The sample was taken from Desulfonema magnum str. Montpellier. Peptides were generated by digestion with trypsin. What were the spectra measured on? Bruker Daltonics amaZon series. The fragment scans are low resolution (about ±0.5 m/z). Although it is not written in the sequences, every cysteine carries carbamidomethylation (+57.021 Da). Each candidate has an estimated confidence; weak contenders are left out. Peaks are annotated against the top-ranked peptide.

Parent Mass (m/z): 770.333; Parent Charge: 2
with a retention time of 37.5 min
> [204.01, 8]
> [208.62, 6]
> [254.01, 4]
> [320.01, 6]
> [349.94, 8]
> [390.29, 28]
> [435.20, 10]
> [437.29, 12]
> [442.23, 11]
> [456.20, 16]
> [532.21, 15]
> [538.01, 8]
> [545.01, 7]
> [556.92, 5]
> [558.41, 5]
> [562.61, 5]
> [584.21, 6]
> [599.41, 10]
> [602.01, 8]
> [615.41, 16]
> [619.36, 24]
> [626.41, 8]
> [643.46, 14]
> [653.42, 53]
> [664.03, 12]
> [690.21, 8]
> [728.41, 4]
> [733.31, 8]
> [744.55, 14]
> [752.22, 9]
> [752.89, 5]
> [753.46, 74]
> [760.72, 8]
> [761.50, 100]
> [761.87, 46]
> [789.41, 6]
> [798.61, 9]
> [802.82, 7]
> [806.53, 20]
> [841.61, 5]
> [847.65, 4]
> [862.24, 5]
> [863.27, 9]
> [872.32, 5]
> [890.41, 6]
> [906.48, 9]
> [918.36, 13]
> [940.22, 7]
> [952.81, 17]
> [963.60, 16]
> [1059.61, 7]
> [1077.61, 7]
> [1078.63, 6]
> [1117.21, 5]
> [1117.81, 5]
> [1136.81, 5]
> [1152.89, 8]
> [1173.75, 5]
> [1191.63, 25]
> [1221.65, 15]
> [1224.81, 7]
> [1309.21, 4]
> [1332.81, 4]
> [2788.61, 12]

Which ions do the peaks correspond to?
204.01 (y2 +GK), 456.20 (y4 +HD), 619.36 (y5 +Y), 733.31 (y6 +N), 862.24 (y7 +E), 963.60 (y8 +T), 1077.61 (y9 +N), 653.42 (y11++ +DL), 1221.65 (b10), 1059.61 (y9-H2O), 1173.75 (y10-NH3), 789.41 (b7-H2O), 435.20 (a4), 761.50 (precursor-H2O++)

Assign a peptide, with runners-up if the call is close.
#1 YADLNTENYHDGK - firm

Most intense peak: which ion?
The signal at m/z 761.50 is annotated precursor-H2O++: the whole peptide after loss of water.

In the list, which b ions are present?
b10.

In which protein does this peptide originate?
PilZ domain-containing protein (dnm_047780, A0A975BNI2), residues 27 to 39.